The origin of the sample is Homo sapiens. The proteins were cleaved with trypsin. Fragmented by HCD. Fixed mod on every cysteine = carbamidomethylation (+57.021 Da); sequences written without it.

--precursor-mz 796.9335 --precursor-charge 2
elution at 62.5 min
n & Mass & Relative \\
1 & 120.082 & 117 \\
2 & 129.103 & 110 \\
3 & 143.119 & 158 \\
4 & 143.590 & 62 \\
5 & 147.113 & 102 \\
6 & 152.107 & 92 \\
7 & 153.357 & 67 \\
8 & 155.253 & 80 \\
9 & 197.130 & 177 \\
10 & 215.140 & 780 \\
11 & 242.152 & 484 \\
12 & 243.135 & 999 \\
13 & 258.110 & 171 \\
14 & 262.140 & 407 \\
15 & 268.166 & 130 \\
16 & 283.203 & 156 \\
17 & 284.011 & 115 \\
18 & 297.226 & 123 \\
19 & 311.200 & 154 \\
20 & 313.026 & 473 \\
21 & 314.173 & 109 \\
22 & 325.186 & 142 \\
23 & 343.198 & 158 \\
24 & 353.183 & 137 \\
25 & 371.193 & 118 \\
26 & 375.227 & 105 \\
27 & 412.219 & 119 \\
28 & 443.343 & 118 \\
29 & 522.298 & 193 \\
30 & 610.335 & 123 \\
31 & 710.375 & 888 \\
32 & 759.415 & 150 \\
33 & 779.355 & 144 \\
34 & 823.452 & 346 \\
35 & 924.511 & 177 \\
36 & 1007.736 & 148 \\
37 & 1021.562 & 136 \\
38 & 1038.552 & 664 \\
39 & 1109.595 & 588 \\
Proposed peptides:
1. LEAGLANTITSFIDK (99%)
Mass error: +4.2 ppm; Intensity explained: 70%
Peak annotations: 120.082: immonium F, 129.103: y_1-H2O, 147.113: y_1, 215.140: a_2, 242.152: internal-AGL, 243.135: b_2, 258.110: internal-EAG, 262.140: y_2, 314.173: b_3, 343.198: a_4, 353.183: b_4-H2O, 371.193: b_4, 375.227: y_3, 522.298: y_4, 710.375: y_6, 823.452: y_7, 924.511: y_8, 1038.552: y_9, 1109.595: y_10